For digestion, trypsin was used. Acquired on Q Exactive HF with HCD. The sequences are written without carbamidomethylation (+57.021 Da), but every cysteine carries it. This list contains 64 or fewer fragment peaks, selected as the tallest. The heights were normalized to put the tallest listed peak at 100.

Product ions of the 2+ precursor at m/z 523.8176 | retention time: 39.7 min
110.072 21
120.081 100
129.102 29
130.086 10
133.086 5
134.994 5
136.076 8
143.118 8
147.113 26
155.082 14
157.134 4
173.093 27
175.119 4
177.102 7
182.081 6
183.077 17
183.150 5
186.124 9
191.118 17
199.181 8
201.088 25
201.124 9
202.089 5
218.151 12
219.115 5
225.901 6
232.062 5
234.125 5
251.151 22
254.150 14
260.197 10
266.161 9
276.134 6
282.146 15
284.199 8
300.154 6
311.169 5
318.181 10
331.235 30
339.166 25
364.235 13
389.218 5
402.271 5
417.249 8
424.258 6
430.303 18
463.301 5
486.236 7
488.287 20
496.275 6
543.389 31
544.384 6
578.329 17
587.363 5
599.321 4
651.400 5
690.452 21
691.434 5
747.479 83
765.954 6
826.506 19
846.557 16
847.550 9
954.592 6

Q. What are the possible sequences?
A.
#1 EAVGFLVAIK, probability 99%

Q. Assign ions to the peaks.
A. immonium F = 120.081; y7 = 747.479; y5 = 543.389; y3 = 331.235; y1-H2O = 129.102; a2 = 173.093; y1 = 147.113; b4-H2O = 339.166; b2 = 201.088; y6 = 690.452; y4 = 430.303; b2-H2O = 183.077; y8 = 846.557; b3-H2O = 282.146; int GFL = 318.181; y2 = 260.197; y1-NH3 = 130.086; int LVA = 284.199; int VGFL = 417.249; b5-H2O = 486.236; b3 = 300.154; b2 isotope = 202.089; b6-H2O = 599.321
Likely co-fragmented peptide: LHLVDLNGAFAGTPIHKPVVEAIAK/5 at m/z 522.90, with y2 = 218.151; b2 = 251.151; b3 = 364.235; y4 = 402.271; b4 = 463.301; b5 = 578.329; y8 = 826.506